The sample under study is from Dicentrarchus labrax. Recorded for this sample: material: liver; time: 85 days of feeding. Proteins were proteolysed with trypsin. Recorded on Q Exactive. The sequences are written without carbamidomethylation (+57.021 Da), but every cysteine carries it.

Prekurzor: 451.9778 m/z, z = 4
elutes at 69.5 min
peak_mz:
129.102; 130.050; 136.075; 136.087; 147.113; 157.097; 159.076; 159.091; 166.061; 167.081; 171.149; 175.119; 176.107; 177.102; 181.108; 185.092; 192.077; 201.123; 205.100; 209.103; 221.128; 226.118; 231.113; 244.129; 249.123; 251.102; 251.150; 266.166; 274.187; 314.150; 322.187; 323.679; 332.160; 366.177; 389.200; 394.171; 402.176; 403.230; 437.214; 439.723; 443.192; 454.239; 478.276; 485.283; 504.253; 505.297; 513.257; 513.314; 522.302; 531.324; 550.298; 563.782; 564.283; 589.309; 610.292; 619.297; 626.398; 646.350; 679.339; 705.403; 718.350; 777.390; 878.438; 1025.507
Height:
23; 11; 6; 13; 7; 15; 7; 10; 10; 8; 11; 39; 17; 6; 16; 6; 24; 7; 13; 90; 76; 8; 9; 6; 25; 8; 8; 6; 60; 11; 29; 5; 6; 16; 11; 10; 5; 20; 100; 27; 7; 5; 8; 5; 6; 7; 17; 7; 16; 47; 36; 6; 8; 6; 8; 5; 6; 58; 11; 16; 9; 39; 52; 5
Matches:
#1 AHLDIETFTMDKEVR | confident, 99%
Mods: none; Cleavages seen: 13 of 14; Order not fixed by the main ion series: A1-H2
Fragment assignments:
- y1, 175.119
- a2, 181.108
- b2, 209.103
- internal-TF-CO, 221.128
- internal-TF-H2O, 231.113
- internal-DK, 244.129
- internal-TF, 249.123
- internal-HL, 251.150
- y4^2, 266.166
- y2, 274.187
- b3, 322.187
- y5^2, 323.679
- internal-HLD, 366.177
- y6^2, 389.200
- y3, 403.230
- b4, 437.214
- y7^2, 439.723
- y8-H2O^2, 504.253
- y8^2, 513.257
- y4-H2O, 513.314
- a5, 522.302
- y4, 531.324
- b5, 550.298
- y9^2, 563.782
- y9^2 M+1, 564.283
- y10-H2O^2, 619.297
- y5, 646.350
- b6, 679.339
- y6, 777.390
- y7, 878.438
- y8, 1025.507